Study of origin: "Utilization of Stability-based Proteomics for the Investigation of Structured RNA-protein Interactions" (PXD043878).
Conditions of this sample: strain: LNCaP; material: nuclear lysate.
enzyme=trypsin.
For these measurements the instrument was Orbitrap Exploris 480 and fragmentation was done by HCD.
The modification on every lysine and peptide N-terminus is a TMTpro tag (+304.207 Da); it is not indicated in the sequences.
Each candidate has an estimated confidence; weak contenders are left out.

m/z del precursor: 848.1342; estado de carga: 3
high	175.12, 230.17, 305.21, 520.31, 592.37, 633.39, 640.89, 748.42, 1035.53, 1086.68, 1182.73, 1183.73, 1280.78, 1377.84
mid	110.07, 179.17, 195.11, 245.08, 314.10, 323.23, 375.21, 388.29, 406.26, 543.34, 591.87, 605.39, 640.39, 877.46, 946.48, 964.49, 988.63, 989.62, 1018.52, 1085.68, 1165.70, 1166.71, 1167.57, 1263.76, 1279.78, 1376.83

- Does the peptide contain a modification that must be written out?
  Modifications to report: none.

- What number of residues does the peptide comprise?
  It has 18 residues.

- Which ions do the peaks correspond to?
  [(175.12, "y1"), (633.39, "b3"), (748.42, "b4"), (1183.73, "y8 iso1"), (1280.78, "y9 iso1"), (1035.53, "b7"), (1182.73, "y8"), (520.31, "b2"), (592.37, "y8++ iso1"), (1086.68, "y7 iso1"), (305.21, "cleaved tag"), (1279.78, "y9"), (1085.68, "y7"), (591.87, "y8++"), (964.49, "b6"), (543.34, "y7++"), (1376.83, "y10"), (406.26, "b1"), (245.08, "DE internal"), (195.11, "PP internal"), (946.48, "b6-H2O"), (877.46, "b5"), (605.39, "a3"), (1166.71, "y8-NH3 iso1"), (1165.70, "y8-NH3"), (640.39, "y9++"), (988.63, "y6")]

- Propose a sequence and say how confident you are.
  TNIDESAMPPPPPQGVKR - confident, 99%

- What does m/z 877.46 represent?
  That peak, m/z 877.46, is b5: the first 5 residues (TNIDE), charge 1+.

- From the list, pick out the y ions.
  y1, y6, y7, y8, y9 and y10.

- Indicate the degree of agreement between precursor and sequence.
  m/z calculated: 848.1363. Resulting error: -2.5 ppm.